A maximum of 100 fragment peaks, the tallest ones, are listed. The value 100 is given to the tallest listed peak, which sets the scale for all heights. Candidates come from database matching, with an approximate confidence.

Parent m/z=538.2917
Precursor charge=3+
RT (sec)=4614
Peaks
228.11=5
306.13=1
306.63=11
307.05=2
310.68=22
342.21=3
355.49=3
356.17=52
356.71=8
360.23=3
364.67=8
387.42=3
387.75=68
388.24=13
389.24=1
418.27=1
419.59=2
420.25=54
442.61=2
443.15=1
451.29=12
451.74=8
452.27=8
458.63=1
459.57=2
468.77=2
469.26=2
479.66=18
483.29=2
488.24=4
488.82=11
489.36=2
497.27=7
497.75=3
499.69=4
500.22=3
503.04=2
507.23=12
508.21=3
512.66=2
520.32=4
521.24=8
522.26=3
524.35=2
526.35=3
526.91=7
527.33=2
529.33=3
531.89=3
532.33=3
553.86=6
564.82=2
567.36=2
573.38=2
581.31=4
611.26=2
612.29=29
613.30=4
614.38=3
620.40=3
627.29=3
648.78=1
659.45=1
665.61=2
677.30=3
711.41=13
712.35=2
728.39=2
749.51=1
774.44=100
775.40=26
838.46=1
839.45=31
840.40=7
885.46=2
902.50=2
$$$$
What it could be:
1. (tmtpro)-FC(cam)VQPGLFQGR	confident, 99%
Chemical formula: C67[13C]7H114N18[15N]2O18S
Monoisotopic mass: 1611.8516 Da
Mass error: +1.0 ppm
Protein: non-specific serine/threonine protein kinase (KY5_2389c, A0A291Q7F2)
Taxon: Streptomyces formicae
Residues the ladder does not order: Q9-R11
Annotation:
m/z 360.23: y3
m/z 507.23: y4
m/z 620.40: y5
m/z 310.68: y5 2+
m/z 677.30: y6
m/z 774.44: y7
m/z 387.75: y7 2+
m/z 902.50: y8
m/z 451.74: y8 2+
m/z 581.31: y10 2+
m/z 612.29: b2
m/z 306.63: b2 2+
m/z 711.41: b3
m/z 356.17: b3 2+
m/z 839.45: b4
m/z 420.25: b4 2+
m/z 497.27: b6 2+
m/z 553.86: b7 2+
m/z 627.29: b8 2+
m/z 342.21: y3-H2O
m/z 508.21: y4 isotope
m/z 613.30: b2 isotope
m/z 712.35: b3 isotope
m/z 775.40: y7 isotope
m/z 840.40: b4 isotope

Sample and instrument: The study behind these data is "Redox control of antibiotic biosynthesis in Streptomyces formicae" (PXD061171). In terms of species, the sample is from Streptomyces formicae. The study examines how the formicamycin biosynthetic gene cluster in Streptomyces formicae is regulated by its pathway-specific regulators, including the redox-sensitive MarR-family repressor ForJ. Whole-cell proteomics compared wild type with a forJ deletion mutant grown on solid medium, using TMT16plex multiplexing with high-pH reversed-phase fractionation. Conditions of this sample: material: whole-cell biomass; medium: SFM agar; time: 5 days growth. The digest was prepared with trypsin. Recorded with CID fragmentation (instrument: Orbitrap Eclipse). Expect fragment mass errors of up to 0.5 m/z.